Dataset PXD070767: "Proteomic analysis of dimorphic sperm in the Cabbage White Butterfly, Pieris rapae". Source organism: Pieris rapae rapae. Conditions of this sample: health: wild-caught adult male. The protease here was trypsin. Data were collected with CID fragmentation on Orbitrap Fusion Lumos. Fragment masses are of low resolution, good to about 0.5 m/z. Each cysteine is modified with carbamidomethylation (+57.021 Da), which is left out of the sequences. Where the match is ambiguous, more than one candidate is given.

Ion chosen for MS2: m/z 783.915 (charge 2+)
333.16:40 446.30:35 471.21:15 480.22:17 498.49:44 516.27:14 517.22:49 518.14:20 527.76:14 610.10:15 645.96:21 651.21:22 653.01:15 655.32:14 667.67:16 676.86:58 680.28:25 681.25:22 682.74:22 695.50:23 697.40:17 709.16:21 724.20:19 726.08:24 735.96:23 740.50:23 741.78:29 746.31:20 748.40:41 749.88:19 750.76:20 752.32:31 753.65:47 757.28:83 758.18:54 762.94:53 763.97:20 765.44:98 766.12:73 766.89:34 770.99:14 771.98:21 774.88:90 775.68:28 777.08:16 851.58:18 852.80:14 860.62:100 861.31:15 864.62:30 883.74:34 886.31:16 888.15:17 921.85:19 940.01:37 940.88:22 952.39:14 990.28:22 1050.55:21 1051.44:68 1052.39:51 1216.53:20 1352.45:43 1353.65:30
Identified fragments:
* 333.16 = y3
* 446.30 = y4
* 516.27 = b5
* 517.22 = y5
* 518.14 = y5 isotope
* 676.86 = y12²⁺
* 680.28 = y6
* 774.88 = precursor-H2O²⁺
* 1050.55 = b9
* 1051.44 = y9
* 1052.39 = y9 isotope
* 1216.53 = b11-H2O
* 1352.45 = y12
Proposed peptide: TLTTVEELYALADK (prob. 0.99)
Calculated mass: 1565.8189 Da
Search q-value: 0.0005
Residues the ladder does not order: T1-L2, T3-V5, E6-L8, A12-K14